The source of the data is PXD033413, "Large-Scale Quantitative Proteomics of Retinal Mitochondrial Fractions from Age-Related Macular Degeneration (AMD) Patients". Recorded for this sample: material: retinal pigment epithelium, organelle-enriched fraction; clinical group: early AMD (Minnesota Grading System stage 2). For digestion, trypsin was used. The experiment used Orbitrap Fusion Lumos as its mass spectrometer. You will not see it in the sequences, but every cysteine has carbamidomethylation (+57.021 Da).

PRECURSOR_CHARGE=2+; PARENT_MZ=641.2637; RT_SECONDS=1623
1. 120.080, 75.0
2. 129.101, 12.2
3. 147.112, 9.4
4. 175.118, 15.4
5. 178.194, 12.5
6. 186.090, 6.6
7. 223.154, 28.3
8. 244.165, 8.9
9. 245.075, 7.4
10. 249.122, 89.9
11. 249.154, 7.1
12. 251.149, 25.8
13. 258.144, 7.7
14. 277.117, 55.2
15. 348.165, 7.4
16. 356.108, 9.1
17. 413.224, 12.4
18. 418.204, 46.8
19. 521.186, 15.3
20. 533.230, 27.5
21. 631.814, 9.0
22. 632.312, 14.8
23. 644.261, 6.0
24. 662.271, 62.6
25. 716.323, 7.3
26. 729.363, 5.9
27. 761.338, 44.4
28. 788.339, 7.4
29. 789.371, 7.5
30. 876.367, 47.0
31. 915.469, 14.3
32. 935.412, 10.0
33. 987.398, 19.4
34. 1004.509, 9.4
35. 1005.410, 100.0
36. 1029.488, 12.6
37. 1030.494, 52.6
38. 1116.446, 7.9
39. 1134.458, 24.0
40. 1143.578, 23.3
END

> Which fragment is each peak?
* 120.080 = F immonium
* 175.118 = y1+
* 245.075 = int(ED)
* 249.122 = a2+
* 277.117 = b2+
* 418.204 = y4+
* 521.186 = b4+
* 533.230 = y5+
* 644.261 = y6-H2O+
* 662.271 = y6+
* 761.338 = y7+
* 876.367 = y8+
* 987.398 = y9-H2O+
* 1005.410 = y9+
* 1116.446 = y10-H2O+
* 1134.458 = y10+

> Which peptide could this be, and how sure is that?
{"FEEDVEDGGER": "very strong, 99%"}

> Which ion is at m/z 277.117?
The identity of the m/z 277.117 peak is b2+: the first 2 residues (FE), charge 1+.